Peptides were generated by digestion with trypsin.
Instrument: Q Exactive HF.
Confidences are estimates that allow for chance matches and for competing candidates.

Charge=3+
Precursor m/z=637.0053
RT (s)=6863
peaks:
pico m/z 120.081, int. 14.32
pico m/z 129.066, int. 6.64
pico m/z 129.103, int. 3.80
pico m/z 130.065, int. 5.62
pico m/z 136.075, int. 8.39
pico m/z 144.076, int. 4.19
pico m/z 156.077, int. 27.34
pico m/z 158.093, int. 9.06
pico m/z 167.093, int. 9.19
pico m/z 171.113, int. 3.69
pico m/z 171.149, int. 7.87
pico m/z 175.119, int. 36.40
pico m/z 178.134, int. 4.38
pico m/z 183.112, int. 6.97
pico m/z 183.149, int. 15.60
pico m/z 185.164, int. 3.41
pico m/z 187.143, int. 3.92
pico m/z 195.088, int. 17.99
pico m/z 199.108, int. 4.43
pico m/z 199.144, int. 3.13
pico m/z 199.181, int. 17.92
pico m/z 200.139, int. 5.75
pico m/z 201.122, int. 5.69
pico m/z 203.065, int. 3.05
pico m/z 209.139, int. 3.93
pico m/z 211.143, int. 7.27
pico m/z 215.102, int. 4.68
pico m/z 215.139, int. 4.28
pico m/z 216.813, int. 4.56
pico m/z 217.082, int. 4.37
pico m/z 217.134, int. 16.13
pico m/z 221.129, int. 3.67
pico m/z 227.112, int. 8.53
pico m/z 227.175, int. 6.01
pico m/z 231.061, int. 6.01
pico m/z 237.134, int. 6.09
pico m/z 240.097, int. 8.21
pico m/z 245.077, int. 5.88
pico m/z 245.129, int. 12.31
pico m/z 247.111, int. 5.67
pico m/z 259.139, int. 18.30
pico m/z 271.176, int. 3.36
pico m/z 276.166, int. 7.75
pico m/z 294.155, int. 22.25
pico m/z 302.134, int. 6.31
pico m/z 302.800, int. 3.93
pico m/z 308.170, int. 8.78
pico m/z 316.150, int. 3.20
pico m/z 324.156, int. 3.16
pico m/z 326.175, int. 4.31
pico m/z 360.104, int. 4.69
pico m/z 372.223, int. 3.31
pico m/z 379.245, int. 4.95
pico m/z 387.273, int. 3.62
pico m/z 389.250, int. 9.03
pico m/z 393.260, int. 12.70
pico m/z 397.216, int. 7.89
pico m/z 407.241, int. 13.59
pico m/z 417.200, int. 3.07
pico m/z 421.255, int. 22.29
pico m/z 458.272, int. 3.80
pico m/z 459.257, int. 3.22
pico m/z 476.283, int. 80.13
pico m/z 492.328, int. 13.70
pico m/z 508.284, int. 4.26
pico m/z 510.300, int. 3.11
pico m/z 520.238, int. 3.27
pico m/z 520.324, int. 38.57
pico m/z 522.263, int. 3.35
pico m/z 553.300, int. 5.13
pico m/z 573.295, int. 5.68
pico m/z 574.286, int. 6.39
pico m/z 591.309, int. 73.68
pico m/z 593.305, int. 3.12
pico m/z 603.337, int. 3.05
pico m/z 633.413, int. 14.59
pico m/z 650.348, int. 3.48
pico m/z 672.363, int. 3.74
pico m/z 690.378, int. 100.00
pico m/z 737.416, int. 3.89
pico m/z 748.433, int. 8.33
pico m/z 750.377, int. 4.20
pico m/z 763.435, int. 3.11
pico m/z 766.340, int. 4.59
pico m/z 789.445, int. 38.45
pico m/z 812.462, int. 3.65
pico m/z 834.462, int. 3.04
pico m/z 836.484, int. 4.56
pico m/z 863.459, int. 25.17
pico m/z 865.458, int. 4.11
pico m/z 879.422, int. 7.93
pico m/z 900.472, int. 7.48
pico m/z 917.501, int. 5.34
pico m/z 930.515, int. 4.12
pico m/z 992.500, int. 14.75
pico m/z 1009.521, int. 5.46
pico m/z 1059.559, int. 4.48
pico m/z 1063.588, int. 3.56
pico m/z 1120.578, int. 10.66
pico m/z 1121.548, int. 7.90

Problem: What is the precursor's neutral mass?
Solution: Multiplying (m/z − 1.00728) by 3 gives a neutral mass of 1907.994 Da.

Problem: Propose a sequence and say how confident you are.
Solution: LLGHVIDDEQVVDSLTR
ID confidence: very high, 99%

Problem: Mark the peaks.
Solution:
| m/z | ion |
|---|---|
| 158.093 | y1-NH3 |
| 167.093 | int GH-CO |
| 171.113 | int LG |
| 171.149 | int VV-CO |
| 175.119 | y1 |
| 183.112 | int SL-H2O |
| 187.143 | int LT-CO |
| 195.088 | int GH |
| 199.144 | int VV |
| 199.181 | a2 |
| 201.122 | int SL |
| 203.065 | int DS |
| 209.139 | int HV-CO |
| 215.102 | int VD |
| 215.139 | int LT |
| 217.082 | int DE-CO |
| 227.175 | b2 |
| 231.061 | int DD |
| 237.134 | int HV |
| 245.077 | int DE |
| 259.139 | y2-NH3 |
| 276.166 | y2 |
| 294.155 | int GHV |
| 302.134 | int VDS |
| 308.170 | int LGH |
| 316.150 | int DSL |
| 360.104 | int DDE |
| 372.223 | y3-NH3 |
| 389.250 | y3 |
| 393.260 | a4 |
| 407.241 | int LGHV |
| 417.200 | int DSLT |
| 421.255 | b4 |
| 458.272 | y4-H2O |
| 459.257 | y8 2+ |
| 476.283 | y4 |
| 492.328 | a5 |
| 520.324 | b5 |
| 573.295 | y5-H2O |
| 574.286 | y5-NH3 |
| 591.309 | y5 |
| 633.413 | b6 |
| 672.363 | y6-H2O |
| 690.378 | y6 |
| 748.433 | b7 |
| 789.445 | y7 |
| 863.459 | b8 |
| 900.472 | y8-NH3 |
| 917.501 | y8 |
| 992.500 | b9 |

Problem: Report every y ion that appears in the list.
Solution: y1, y2, y3, y4, y5, y6, y7 and y8.